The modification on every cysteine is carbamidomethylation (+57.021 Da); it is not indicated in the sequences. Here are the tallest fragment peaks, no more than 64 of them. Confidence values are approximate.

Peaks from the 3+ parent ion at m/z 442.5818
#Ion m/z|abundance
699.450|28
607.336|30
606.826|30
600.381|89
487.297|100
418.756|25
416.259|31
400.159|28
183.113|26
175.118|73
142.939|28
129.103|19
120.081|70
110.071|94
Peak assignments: y5 at 487.297, immonium H at 110.071, y6 at 600.381, y1 at 175.118, immonium F at 120.081, y4 at 416.259, y11^2 at 606.826, y7 at 699.450, int FDH at 400.159, y8^2 at 418.756
Top candidate: LNFDHVLAGALR (99%)
PTMs: none | Formula: C60H96N18O16 | Error: -1.2 ppm | Explained intensity: 85% | Cleavages seen: 7 of 11 | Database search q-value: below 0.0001 | Neutral mass: 1324.724 Da | Residues whose order the peaks leave open: N2-D4, G9-L11

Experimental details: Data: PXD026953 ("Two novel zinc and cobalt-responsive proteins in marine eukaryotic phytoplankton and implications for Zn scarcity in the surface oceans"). Proteolytic enzyme: trypsin. Measured on Q Exactive.